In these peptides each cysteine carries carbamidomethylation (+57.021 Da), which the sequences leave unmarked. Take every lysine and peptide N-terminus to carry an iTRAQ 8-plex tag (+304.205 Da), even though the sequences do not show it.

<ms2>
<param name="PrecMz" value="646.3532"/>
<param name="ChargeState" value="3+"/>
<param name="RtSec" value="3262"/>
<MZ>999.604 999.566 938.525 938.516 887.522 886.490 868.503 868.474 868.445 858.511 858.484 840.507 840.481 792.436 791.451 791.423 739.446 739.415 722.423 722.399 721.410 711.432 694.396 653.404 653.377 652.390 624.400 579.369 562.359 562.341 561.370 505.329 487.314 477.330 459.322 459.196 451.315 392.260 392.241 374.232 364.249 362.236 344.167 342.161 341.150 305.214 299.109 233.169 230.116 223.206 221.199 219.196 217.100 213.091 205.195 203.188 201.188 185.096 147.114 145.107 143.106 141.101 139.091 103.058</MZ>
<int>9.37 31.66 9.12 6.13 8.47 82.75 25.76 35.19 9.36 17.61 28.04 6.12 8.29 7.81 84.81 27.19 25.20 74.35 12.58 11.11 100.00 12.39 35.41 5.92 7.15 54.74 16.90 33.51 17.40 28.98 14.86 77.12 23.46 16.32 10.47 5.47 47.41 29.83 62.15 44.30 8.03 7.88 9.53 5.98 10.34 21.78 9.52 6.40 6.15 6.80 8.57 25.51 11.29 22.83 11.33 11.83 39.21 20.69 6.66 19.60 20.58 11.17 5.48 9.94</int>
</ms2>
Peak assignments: 451.32: y1 | 579.37: y2 | 694.40: y3 | 791.45: y4 | 938.53: y5 | 392.24: b1 | 505.33: b2 | 652.39: b3 | 739.42: b4 | 886.49: b5 | 999.57: b6 | 562.34: y2-NH3 | 487.31: b2-H2O | 721.41: b4-H2O | 868.47: b5-H2O | 364.25: a1 | 477.33: a2 | 624.40: a3 | 711.43: a4
Possible sequences: {"SIFSFIFPDQK": 0.99}
Elemental formula: C79[13C]14H141N19[15N]2O23
Monoisotopic mass: 1936.0920 Da
Precursor error: -27.9 ppm
Share of listed intensity explained: 56%
Bonds covered: 10 of 10
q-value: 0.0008
Organism: Arachis hypogaea
Observed mass: 1936.038 Da
Order not fixed by the main ion series: none

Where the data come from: Taxon: Arachis hypogaea. Conditions of this sample: run type: fraction series; material: shell; extract: high-pH reversed-phase peptide fraction; itraq channels: mixed treatment conditions. Peptides were generated by digestion with trypsin. Source instrument: TripleTOF 5600.